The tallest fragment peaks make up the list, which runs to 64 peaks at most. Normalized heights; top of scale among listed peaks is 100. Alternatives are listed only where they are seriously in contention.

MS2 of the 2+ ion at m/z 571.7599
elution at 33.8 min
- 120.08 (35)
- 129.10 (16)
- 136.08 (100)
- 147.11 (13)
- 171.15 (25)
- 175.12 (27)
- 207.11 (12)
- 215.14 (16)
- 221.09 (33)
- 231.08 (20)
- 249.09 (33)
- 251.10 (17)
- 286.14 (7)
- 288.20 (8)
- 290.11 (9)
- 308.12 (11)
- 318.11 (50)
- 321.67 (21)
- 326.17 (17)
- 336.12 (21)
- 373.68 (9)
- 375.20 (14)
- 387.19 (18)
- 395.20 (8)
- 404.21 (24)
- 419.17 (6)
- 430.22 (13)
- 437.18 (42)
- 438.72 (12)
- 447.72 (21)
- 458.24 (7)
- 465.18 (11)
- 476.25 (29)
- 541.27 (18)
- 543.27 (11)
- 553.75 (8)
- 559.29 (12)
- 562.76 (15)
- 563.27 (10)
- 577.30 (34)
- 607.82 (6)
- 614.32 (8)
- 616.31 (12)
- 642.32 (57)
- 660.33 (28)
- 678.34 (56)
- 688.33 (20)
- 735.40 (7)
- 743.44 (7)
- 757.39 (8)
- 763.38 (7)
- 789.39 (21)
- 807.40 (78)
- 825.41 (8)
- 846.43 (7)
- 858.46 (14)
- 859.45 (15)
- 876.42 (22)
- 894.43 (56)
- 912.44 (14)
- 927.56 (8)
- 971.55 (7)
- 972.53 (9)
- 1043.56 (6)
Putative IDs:
- GYN[Ammonia-loss]FTTTAER (confidence 90%)
Chemical formula: C50H71N13O18
Calculated mass: 1141.5040 Da
Mass error: +1.1 ppm
Source protein: Beta-actin-like protein 2 (ACTBL2, Q562R1)
Taxon: Homo sapiens
Assignments: {"120.08": "imm. F", "136.08": "imm. Y", "175.12": "y1", "221.09": "b2", "290.11": "a3", "318.11": "b3", "375.20": "y3", "404.21": "y7-H2O++", "437.18": "a4", "458.24": "y4-H2O", "465.18": "b4", "476.25": "y4", "559.29": "y5-H2O", "562.76": "prec-H2O++", "577.30": "y5", "660.33": "y6-H2O", "678.34": "y6", "807.40": "y7-H2O", "825.41": "y7"}

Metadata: Derived from Homo sapiens. Experimental condition: strain: HEK-293T; material: cells; genotype: Flag empty vector; treatment: anti-Flag immunoprecipitation; time: 48 h after transfection; extract: Flag M2-agarose pull-down, SDS-PAGE. Proteins were subjected to digestion with trypsin. Which instrument and fragmentation? Orbitrap Fusion Lumos and HCD.